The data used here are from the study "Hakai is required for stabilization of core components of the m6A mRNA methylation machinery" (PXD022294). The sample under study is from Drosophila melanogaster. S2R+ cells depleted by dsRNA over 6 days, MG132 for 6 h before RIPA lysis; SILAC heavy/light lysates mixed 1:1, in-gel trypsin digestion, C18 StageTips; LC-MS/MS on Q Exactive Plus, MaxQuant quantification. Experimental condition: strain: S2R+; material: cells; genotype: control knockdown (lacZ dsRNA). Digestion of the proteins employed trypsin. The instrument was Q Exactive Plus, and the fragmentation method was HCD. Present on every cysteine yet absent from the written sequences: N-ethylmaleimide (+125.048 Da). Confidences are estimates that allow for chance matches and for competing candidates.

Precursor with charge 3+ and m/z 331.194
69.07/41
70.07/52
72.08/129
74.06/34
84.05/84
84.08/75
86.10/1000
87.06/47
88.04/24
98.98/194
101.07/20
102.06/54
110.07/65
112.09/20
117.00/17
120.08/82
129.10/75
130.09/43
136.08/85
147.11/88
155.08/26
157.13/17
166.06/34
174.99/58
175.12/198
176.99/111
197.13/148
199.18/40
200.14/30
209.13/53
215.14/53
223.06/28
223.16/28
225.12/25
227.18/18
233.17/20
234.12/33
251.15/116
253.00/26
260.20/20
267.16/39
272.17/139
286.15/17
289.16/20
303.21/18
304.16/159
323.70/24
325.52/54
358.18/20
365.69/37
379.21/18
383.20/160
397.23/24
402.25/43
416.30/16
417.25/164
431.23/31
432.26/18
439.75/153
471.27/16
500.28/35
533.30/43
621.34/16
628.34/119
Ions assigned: 70.07 -> P immonium, 72.08 -> V immonium, 84.05 -> E-H2O immonium, 86.10 -> L/I immonium, 101.07 -> Q immonium, 102.06 -> E immonium, 110.07 -> H immonium, 112.09 -> R-NH3 immonium, 175.12 -> y1, 197.13 -> internal-VP, 199.18 -> a2, 223.16 -> internal-LH-CO, 227.18 -> b2, 251.15 -> internal-LH, 272.17 -> y2, 325.52 -> p-NH3+++, 379.21 -> internal-LHQ, 383.20 -> y6++, 431.23 -> y7-NH3++, 439.75 -> y7++, 500.28 -> y4, 621.34 -> b5, 628.34 -> y5
Interpretation: ILHQEVPR
Reliability: high
Mods: none; Calculated mass: 990.5611 Da; Bond coverage: 7 of 7; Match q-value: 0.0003; From protein: Ran-binding protein 16 (Ranbp16, Q9GQN0); Protein positions: 808-815; Precursor neutral mass: 990.560 Da; Order not shown by the fragments: none